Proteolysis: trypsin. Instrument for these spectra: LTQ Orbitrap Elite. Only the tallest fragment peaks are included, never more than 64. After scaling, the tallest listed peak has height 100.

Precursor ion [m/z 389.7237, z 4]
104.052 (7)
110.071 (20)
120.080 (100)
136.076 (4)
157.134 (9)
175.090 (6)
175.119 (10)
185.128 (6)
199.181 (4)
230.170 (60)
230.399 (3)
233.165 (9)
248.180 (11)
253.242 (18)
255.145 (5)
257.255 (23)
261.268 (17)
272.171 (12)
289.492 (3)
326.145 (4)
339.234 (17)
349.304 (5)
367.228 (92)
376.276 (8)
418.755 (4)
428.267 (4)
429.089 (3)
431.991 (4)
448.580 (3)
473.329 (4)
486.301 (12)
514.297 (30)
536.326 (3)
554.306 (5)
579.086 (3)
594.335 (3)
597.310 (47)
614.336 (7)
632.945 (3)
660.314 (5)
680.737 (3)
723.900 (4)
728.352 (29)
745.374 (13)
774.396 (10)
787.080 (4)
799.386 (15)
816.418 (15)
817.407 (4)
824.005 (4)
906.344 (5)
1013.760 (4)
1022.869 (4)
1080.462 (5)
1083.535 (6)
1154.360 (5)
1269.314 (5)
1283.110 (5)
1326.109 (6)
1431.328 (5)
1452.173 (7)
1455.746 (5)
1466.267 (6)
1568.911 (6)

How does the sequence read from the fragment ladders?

The precursor's neutral mass is 1554.866 Da, given m/z 389.7237 and charge 4+.

With water plus a proton (19.018) as the starting point, the y ladder from the C-terminus reads:
y1 175.119: +156.101 = R
y2 272.171: +97.052 = P
y3 428.267: +156.096 = R
y? 614.336: +186.069 = a mass that would fit W, or A + D, or E + G
y? 745.374: +131.038 = M
y? 816.418: +71.044 = A
Beyond the last y ion, up to the whole peptide (MH+): 739.45 = a stretch that the mass alone does not identify

b ions: N-terminus first, starting mass one proton (1.007):
b1 367.228: +366.221 = H with the terminal +229.16
b2 514.297: +147.069 = F

From b 514.297, y 816.418 and the neutral mass: 226.17 = tentatively L/I + L/I

Combined: [+229.1629]-HF[gap 226.17]AM[gap 186.069]RPR. These steps give only the mass of each gap.

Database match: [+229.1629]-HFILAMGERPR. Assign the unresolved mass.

Gap 226.17 -> IL (226.168)
Gap 186.069 -> GE (186.064)
The whole peptide comes to 1554.866 Da, against 1554.866 measured.

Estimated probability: 99%
Fragment matches:
175.119	y1
272.171	y2
428.267	y3
614.336	y5
745.374	y6
816.418	y7
367.228	b1
514.297	b2
255.145	y2-NH3
597.310	y5-NH3
728.352	y6-NH3
799.386	y7-NH3
339.234	a1
486.301	a2
157.134	int. LA-CO
185.128	int. LA
104.052	imm. M
110.071	imm. H
120.080	imm. F
230.170	cleaved tag